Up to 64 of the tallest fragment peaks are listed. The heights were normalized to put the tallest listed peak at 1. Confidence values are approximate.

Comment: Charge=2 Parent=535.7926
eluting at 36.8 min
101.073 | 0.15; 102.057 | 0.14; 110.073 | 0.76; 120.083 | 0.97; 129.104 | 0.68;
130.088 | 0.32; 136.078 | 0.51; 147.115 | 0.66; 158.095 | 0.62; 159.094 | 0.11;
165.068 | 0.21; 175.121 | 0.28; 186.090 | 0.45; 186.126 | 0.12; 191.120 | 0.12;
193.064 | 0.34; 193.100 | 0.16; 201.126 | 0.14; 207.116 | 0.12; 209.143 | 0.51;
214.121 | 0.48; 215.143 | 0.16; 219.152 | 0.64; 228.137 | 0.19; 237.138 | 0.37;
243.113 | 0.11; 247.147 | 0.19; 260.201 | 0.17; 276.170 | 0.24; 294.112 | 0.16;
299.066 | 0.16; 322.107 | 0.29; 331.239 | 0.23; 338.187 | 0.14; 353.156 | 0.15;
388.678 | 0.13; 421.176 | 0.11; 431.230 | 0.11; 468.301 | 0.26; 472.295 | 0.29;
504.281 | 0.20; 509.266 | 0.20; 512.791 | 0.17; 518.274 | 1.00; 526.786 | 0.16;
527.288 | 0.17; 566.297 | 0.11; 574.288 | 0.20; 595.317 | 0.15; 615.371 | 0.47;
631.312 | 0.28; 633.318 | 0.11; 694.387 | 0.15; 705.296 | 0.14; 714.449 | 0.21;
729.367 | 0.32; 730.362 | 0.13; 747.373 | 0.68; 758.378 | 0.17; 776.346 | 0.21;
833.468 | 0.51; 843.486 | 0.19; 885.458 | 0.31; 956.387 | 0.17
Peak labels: 147.115 is y1; 136.078 is imm(Y); 214.121 is b2; 130.088 is y1-NH3; 758.378 is y6; 527.288 is precursor-H2O++ isotope; 526.786 is precursor-H2O++; 595.317 is y5; 186.126 is a2
Peptide: VNVYLTSM[+15.9949]K (fairly high)
Backbone bonds with an ion: 4 of 8; Source protein: RidA family protein (RAK27_12270, A0AAW9JVV9); Location: 75-83; Neutral mass: 1069.571 Da

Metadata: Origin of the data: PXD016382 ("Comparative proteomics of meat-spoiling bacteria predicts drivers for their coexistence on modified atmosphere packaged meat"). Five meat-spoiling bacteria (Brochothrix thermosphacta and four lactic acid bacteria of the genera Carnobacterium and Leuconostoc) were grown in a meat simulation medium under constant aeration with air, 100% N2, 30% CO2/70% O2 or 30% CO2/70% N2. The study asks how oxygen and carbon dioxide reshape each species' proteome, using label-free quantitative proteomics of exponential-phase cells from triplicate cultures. Experimental condition: material: bacterial cells; medium: meat simulation medium; time: exponential growth phase. Enzyme used for proteolysis: trypsin. Acquisition: HCD on Q Exactive HF-X.